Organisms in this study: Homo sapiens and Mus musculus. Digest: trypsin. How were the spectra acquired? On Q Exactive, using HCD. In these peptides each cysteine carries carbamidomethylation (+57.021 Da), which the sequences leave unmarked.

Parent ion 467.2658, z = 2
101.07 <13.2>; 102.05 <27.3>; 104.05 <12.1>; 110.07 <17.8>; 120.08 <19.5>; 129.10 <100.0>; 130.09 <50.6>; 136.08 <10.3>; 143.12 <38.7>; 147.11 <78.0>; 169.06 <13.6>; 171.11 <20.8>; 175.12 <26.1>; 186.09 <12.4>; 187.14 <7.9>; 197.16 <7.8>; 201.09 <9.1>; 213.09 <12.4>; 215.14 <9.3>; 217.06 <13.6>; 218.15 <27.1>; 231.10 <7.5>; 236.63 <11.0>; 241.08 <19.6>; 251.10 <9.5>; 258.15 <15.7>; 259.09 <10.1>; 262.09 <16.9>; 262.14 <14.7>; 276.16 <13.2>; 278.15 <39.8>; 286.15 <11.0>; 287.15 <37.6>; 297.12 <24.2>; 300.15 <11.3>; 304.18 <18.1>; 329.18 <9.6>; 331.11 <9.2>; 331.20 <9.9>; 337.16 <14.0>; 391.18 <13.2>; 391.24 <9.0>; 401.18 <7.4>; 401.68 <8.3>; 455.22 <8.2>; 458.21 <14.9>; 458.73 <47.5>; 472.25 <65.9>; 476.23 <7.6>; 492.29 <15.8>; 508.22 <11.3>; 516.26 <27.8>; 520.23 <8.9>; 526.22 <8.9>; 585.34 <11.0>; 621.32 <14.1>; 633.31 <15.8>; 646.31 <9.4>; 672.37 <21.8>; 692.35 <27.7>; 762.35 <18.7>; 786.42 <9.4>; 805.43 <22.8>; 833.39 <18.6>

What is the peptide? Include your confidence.
#1 KLTSELDK (prob. 0.98)

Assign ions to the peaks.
{"y1-H2O": 129.10, "y1": 147.11, "y1-NH3": 130.09, "y5-H2O^2+": 287.15, "y6": 692.35, "imm. E": 102.05, "y7": 805.43, "y2": 262.14}